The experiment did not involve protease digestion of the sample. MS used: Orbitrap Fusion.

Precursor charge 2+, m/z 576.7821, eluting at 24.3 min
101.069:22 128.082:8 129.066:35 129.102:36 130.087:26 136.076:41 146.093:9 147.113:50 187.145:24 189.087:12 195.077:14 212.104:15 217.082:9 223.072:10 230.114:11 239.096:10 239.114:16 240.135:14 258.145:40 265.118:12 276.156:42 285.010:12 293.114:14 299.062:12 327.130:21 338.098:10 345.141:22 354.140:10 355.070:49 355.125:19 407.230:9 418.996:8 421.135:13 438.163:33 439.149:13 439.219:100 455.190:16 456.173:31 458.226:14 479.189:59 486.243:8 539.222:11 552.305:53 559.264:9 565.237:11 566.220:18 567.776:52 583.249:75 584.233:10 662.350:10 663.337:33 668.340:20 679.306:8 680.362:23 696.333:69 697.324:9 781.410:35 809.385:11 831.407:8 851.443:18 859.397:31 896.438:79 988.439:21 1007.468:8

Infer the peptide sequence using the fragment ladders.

Precursor m/z = 576.7821, charge = 2+, neutral mass = 1151.550 Da.

Here is the y series, read from the C-terminus and starting from water plus a proton (19.018):
y1 147.113: +128.095 = K
y2 276.156: +129.043 = E
y3 439.219: +163.063 = Y
y4 552.305: +113.086 = L/I
y5 680.362: +128.057 = Q
y6 781.410: +101.048 = T
y7 896.438: +115.028 = D
What is left from the last y ion to MH+: 256.12 = a mass that would fit Q + Q

Combined: [256.12]DTQLYEK. These steps give only the mass of each gap. L stands for leucine or isoleucine, which have the same mass.

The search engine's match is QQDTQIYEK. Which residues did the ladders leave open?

256.12: QQ, 256.117 by calculation
Whole peptide: calculated 1151.546 Da, measured 1151.550.

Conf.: confident
Peak assignments: 129.10 = y1-H2O | 130.09 = y1-NH3 | 136.08 = imm(Y) | 147.11 = y1 | 189.09 = internal DT-CO | 212.10 = internal TQ-H2O | 217.08 = internal DT | 230.11 = internal TQ | 239.11 = b2-H2O | 258.15 = y2-H2O | 265.12 = internal YE-CO | 276.16 = y2 | 293.11 = internal YE | 327.13 = internal QDT-H2O | 345.14 = internal QDT | 354.14 = b3-H2O | 355.13 = b3-NH3 | 439.22 = y3 | 455.19 = b4-H2O | 456.17 = b4-NH3 | 458.23 = internal DTQI | 552.31 = y4 | 567.78 = precursor-H2O^2 | 583.25 = b5-H2O | 584.23 = b5-NH3 | 662.35 = y5-H2O | 663.34 = y5-NH3 | 680.36 = y5 | 696.33 = b6-H2O | 781.41 = y6 | 859.40 = b7-H2O | 896.44 = y7 | 988.44 = b8-H2O | 1007.47 = y8-NH3